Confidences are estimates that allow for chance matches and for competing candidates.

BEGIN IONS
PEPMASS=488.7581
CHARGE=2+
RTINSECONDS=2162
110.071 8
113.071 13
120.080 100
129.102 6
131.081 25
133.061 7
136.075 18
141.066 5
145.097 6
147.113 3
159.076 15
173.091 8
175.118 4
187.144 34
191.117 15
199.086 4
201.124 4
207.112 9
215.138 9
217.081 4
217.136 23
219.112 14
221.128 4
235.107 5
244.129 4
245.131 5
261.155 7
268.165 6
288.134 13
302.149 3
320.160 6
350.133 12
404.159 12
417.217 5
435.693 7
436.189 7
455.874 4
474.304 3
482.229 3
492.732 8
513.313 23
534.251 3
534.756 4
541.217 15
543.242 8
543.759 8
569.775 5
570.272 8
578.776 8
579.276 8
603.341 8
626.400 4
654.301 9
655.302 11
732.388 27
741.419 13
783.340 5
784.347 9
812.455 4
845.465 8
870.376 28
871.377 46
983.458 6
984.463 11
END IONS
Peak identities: y(1) (175.118), y(4) (474.304), y(5) (603.341), y(6) (732.388), y(7) (845.465), b(2) (245.131), a(2) (217.136)
Best candidate: MLEELVSR
Est. probability: 0.90
PTMs: none; Theoretical neutral mass: 975.5059 Da; Precursor mass error: -4.4 ppm; Intensity explained: 11%; Protein match: TBC1 domain family member 22A (TBC1D22A, Q8WUA7); Location: 391-398; Taxon: Homo sapiens; Neutral mass: 975.502 Da; Residues the ladder does not order: L5-S7
Probable second peptide in the scan: YADLPGIAR, charge 2, m/z 488.27; its peaks: b(2) (235.107), b(3) (350.133), y(5) (513.313), y(6) (626.400), y(7) (741.419), y(8) (812.455)

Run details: The sample was sourced from Homo sapiens. Biopsy ground in liquid nitrogen, TCA/acetone precipitation, urea solubilisation, reduction/alkylation, trypsin digestion; EASY-nLC 1200 nanoflow LC, Orbitrap Exploris 480, label-free. Sample details: material: colon biopsy tissue; clinical group: severe ulcerative colitis; treatment: none (no infliximab history). The proteins underwent trypsin digestion. The mass spectrometer used was Orbitrap Exploris 480, with HCD as the fragmentation method.